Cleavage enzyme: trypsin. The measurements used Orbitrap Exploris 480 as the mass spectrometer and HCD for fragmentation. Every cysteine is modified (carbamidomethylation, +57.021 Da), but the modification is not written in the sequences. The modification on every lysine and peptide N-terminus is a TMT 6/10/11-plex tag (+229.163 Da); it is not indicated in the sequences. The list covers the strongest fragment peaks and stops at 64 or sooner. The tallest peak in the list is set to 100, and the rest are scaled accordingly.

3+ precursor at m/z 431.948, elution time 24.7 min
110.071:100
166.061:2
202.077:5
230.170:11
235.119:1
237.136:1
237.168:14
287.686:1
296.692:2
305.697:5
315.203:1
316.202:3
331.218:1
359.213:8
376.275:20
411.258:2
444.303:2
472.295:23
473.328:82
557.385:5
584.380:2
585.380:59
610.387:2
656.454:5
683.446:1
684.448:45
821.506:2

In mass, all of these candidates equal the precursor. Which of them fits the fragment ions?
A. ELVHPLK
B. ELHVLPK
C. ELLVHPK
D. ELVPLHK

Option C.

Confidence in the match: secure
Peak identities:
110.071 H immonium
230.170 intact tag
235.119 int HP
237.136 int VH
237.168 y2^2
305.697 y3^2
331.218 a1
359.213 b1
376.275 y1
411.258 b5^2
444.303 a2
472.295 b2
473.328 y2
557.385 a3
585.380 b3
610.387 y3
656.454 a4
684.448 b4
821.506 b5